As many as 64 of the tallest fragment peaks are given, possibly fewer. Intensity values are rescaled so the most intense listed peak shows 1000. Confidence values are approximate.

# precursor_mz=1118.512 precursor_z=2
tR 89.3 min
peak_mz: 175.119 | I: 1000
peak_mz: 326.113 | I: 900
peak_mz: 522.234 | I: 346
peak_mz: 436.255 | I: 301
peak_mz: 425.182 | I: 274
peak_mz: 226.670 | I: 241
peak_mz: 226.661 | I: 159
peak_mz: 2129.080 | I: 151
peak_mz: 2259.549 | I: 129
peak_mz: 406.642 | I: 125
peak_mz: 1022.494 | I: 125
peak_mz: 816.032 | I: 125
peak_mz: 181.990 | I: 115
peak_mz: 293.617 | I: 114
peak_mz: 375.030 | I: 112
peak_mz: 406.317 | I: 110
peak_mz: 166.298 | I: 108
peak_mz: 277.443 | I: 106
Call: (+304.21)-MPWAM(+15.99)IWDFSEPVC(+47.98)R - 40%; something unlisted - 60%
Neutral mass: 2235.009 Da
Labelled peaks: 175.119 is y(1); 326.113 is y(2); 425.182 is y(3); 436.255 is b(1); 522.234 is y(4)

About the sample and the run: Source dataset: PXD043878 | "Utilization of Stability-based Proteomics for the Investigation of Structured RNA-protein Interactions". This sample is of Homo sapiens origin. Experimental condition: strain: LNCaP; material: nuclear lysate. Proteolysis: trypsin. Which instrument and fragmentation? Orbitrap Exploris 480 and HCD.